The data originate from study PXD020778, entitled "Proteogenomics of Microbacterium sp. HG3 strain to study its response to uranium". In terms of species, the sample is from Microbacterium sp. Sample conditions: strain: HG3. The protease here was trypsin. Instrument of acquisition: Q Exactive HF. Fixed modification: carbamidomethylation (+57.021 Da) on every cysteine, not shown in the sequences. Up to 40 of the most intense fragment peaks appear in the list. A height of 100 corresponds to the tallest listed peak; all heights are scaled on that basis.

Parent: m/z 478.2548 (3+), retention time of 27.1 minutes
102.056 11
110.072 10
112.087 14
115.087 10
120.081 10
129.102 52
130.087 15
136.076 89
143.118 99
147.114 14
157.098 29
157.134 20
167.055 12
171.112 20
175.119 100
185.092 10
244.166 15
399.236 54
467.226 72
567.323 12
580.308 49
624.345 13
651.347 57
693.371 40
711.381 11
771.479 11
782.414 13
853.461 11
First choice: RIEPAGSAALYER
Estimated confidence: firm, 99%
PTMs: none | Elemental formula: C62H101N19O20 | Precursor mass error: -3.1 ppm | Matched intensity: 63% | Backbone bonds with an ion: 8 of 12 | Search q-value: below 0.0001 | Precursor neutral mass: 1431.743 Da | Residues whose order the peaks leave open: R1-E3, P4-A5, Y11-E12
Interpreted peaks:
102.056 11 immonium E
110.072 10 unknown
112.087 14 immonium R-NH3
115.087 10 unknown
120.081 10 unknown
129.102 52 unknown
130.087 15 unknown
136.076 89 immonium Y
143.118 99 unknown
147.114 14 unknown
157.098 29 unknown
157.134 20 unknown
167.055 12 unknown
171.112 20 unknown
175.119 100 y1
185.092 10 unknown
244.166 15 unknown
399.236 54 b3
467.226 72 y3
567.323 12 b5
580.308 49 y4
624.345 13 b6
651.347 57 y5
693.371 40 b7-H2O
711.381 11 b7
771.479 11 unknown
782.414 13 b8
853.461 11 b9